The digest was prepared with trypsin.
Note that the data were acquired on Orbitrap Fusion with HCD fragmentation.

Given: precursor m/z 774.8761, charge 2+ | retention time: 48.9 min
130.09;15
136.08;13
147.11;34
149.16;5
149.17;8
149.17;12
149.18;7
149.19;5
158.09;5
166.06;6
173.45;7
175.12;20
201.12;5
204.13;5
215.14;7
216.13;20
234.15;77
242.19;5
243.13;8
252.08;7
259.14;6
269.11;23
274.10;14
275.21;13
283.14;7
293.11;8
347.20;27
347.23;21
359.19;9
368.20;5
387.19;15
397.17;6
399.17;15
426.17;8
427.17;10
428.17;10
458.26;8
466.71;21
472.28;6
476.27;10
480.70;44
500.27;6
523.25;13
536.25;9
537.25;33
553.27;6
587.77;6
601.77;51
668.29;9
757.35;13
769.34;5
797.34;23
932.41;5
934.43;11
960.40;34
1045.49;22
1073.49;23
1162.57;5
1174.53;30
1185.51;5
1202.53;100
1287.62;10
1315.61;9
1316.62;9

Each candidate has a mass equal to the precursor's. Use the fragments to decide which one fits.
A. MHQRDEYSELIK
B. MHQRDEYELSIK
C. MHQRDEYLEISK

Choice C, MHQRDEYLEISK.

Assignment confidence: almost certain, 99%
Labelled peaks: 147.11 y1 | 234.15 y2 | 347.23 y3 | 476.27 y4 | 269.11 b2 | 397.17 b3 | 553.27 b4 | 668.29 b5 | 797.34 b6 | 399.17 b6^2 | 960.40 b7 | 480.70 b7^2 | 1073.49 b8 | 537.25 b8^2 | 1202.53 b9 | 601.77 b9^2 | 1315.61 b10 | 130.09 y1-NH3 | 216.13 y2-H2O | 458.26 y4-H2O | 368.20 y6-NH3^2 | 1185.51 b9-NH3 | 769.34 a6 | 932.41 a7 | 1045.49 a8 | 1174.53 a9 | 1287.62 a10 | 201.12 internal IS | 215.14 internal LE-CO | 243.13 internal LE | 293.11 internal EY | 136.08 Y immonium | 1316.62 b10 13C